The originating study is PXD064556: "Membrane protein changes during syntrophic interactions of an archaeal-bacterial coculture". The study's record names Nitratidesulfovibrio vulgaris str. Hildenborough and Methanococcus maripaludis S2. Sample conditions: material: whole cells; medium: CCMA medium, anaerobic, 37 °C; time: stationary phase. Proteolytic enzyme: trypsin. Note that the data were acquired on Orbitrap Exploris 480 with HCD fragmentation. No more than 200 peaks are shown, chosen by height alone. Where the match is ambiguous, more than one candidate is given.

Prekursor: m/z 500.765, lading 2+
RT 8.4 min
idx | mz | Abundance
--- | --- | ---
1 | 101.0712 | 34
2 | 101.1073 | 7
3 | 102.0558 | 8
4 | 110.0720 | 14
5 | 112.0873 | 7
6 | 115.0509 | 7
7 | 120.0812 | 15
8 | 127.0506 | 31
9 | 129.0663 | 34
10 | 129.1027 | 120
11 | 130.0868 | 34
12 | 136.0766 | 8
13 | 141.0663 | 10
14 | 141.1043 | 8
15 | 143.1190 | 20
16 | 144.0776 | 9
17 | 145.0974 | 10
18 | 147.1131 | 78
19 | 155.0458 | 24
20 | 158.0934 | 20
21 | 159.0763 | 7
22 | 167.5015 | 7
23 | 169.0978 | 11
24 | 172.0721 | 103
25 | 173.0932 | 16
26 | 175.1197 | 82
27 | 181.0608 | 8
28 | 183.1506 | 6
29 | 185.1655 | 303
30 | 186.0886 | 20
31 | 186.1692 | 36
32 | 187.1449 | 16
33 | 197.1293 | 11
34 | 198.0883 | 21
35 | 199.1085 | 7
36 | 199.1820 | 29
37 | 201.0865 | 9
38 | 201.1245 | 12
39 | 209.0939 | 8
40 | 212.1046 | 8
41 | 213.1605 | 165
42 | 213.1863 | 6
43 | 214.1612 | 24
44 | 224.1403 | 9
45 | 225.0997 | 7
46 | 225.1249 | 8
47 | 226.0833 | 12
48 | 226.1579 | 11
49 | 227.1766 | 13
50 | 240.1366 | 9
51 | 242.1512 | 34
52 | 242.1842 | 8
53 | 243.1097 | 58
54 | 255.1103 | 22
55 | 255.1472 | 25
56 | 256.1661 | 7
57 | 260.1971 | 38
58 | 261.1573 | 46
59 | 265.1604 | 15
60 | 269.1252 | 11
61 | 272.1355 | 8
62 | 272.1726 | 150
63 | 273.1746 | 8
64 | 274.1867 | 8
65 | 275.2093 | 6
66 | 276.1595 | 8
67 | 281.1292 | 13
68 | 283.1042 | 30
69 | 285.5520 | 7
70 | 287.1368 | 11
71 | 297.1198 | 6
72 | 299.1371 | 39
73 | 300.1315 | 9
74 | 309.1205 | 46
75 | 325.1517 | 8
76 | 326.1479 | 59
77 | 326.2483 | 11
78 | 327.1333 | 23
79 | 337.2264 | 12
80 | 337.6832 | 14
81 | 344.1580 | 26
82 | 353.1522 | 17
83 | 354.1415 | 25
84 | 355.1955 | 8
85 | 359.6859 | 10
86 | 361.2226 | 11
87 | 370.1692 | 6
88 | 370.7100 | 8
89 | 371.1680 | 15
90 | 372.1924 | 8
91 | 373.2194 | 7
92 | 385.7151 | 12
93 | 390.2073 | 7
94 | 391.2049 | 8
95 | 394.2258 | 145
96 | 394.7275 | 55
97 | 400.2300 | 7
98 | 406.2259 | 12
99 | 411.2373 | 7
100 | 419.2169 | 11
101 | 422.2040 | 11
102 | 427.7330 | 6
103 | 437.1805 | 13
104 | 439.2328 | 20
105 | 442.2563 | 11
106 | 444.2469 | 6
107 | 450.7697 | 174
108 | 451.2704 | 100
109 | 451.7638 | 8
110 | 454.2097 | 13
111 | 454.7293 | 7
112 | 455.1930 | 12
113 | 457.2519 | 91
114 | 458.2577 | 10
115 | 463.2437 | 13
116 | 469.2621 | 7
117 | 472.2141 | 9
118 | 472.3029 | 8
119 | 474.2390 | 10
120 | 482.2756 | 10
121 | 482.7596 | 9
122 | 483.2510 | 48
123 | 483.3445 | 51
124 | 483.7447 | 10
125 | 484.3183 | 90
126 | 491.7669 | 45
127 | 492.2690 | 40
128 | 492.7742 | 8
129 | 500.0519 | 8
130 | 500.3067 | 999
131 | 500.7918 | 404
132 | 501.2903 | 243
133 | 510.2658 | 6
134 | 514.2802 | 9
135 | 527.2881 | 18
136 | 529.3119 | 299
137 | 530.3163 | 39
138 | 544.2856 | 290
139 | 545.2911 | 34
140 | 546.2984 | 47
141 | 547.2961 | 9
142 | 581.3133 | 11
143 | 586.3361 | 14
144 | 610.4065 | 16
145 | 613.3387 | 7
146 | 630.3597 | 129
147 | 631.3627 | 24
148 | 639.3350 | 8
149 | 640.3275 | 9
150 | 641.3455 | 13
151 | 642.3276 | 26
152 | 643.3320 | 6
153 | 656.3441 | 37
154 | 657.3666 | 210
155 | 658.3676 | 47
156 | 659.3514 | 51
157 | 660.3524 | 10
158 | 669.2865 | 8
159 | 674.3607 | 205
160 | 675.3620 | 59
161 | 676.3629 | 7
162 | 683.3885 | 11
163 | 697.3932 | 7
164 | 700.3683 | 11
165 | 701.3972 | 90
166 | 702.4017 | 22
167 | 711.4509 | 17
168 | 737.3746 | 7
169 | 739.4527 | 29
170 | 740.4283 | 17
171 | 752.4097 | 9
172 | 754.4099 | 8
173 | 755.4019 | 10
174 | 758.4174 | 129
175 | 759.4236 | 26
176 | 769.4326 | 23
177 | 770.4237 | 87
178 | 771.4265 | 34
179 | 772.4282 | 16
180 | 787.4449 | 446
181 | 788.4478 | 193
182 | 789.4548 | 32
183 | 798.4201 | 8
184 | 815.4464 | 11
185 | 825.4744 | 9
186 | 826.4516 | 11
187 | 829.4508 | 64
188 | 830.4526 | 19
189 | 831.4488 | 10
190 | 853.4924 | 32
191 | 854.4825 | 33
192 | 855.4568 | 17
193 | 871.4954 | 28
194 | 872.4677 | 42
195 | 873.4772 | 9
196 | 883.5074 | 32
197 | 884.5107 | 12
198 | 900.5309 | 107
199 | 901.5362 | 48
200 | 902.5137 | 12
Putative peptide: GNATISGQPR
Conf.: 90%
Could also be: none
Modifications: none | Bond coverage: 8 of 9 | Neutral mass: 999.515 Da | Stretches of unproven order: G1-N2
Fragment annotation: 175.1197 y1, 272.1726 y2, 400.2300 y3, 457.2519 y4, 544.2856 y5, 657.3666 y6, 758.4174 y7, 829.4508 y8, 172.0721 b2, 243.1097 b3, 344.1580 b4, 158.0934 y1-NH3, 255.1472 y2-NH3, 370.7100 y7-H2O++, 406.2259 y8-H2O++, 463.2437 y9-H2O++, 155.0458 b2-NH3, 225.0997 b3-H2O, 226.0833 b3-NH3, 326.1479 b4-H2O, 327.1333 b4-NH3, 439.2328 b5-H2O, 144.0776 a2, 269.1252 int(NAT-H2O), 287.1368 int(NAT), 101.0712 imm Q, 112.0873 imm R-NH3, 273.1746 y2 isotope, 458.2577 y4 isotope, 545.2911 y5 isotope, 658.3676 y6 isotope, 759.4236 y7 isotope, 830.4526 y8 isotope, 831.4488 y8 2nd isotope
Probably co-isolated: VLIQRENK [z=2] - 147.1131 y1, 213.1605 b2, 261.1573 y2, 546.2984 y4, 610.4065 b5, 674.3607 y5, 739.4527 b6, 787.4449 y6, 853.4924 b7, 900.5309 y7